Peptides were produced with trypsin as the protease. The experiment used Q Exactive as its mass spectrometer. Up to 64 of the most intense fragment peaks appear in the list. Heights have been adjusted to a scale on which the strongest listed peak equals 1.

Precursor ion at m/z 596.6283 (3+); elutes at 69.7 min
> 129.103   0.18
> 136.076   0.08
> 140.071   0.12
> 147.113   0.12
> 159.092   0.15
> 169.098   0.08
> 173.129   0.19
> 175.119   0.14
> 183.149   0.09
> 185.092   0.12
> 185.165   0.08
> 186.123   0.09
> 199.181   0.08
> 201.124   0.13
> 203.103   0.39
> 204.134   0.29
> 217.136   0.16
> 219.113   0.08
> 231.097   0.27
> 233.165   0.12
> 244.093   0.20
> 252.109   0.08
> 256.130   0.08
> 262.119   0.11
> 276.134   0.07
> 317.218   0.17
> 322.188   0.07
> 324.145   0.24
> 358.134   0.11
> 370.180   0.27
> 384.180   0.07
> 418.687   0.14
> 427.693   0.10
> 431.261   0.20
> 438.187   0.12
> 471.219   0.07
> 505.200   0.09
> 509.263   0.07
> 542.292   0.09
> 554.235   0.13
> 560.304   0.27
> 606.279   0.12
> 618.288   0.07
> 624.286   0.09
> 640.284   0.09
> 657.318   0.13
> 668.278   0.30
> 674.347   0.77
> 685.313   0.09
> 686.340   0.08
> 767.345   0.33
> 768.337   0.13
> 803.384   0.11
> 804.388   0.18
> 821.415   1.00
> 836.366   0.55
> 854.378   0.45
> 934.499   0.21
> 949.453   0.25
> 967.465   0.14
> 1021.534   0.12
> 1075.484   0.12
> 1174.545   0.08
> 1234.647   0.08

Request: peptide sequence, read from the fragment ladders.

Charge 3+ and m/z 596.6283 put the neutral mass of the precursor at 1786.863 Da.

y series | from C-terminus | start H2O + H+ (19.018):
y1 147.113: +128.095 = K
y2 204.134: +57.021 = G
y3 317.218: +113.084 = L/I
y4 431.261: +114.043 = N
y5 560.304: +129.043 = E
y6 674.347: +114.043 = N
y7 821.415: +147.068 = F
y8 934.499: +113.084 = L/I
y9 1021.534: +87.035 = S
y11 1234.647: +213.113 = possibly G + R, or N + V (order not shown)
Last y ion to whole peptide (MH+): 553.22 = a stretch of undetermined residues

For the b series, read from the N-terminus and start from a proton (1.007):
b2 231.097: +230.090 = possibly E + T, or M + V (order not shown)
b4 554.235: +323.138 = possibly H + W (order not shown)
b5 668.278: +114.043 = N
b6 767.345: +99.067 = V
b7 854.378: +87.033 = S
b8 967.465: +113.087 = L/I

That gives [230.090][323.138]NVSLFNENLGK; these steps do not settle the rest. Read L as L or I.

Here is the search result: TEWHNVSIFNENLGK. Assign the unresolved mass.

TE accounts for the 230.090 gap (calc. 230.090).
WH accounts for the 323.138 gap (calc. 323.138).
Peptide mass: 1786.864 Da (calculated).

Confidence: 0.99
Fragment ions: {"y1": 147.11, "y2": 204.13, "y3": 317.22, "y4": 431.26, "y5": 560.30, "y6": 674.35, "y7": 821.42, "y8": 934.50, "y9": 1021.53, "y11": 1234.65, "b2": 231.10, "b4": 554.24, "b5": 668.28, "b6": 767.35, "b6^2": 384.18, "b7": 854.38, "b7^2": 427.69, "b8": 967.47, "y1-H2O": 129.10, "y2-H2O": 186.12, "y5-H2O": 542.29, "y6-NH3": 657.32, "y7-NH3": 804.39, "b7-H2O": 836.37, "b7-H2O^2": 418.69, "b8-H2O": 949.45, "b10-NH3^2": 606.28, "a2": 203.10, "a5": 640.28, "int SI-CO": 173.13, "int SI": 201.12, "int NE": 244.09, "int HN": 252.11, "int FN": 262.12, "int WH": 324.15, "int NEN": 358.13, "int WHN": 438.19, "int NENL": 471.22, "int FNEN": 505.20, "immonium W": 159.09}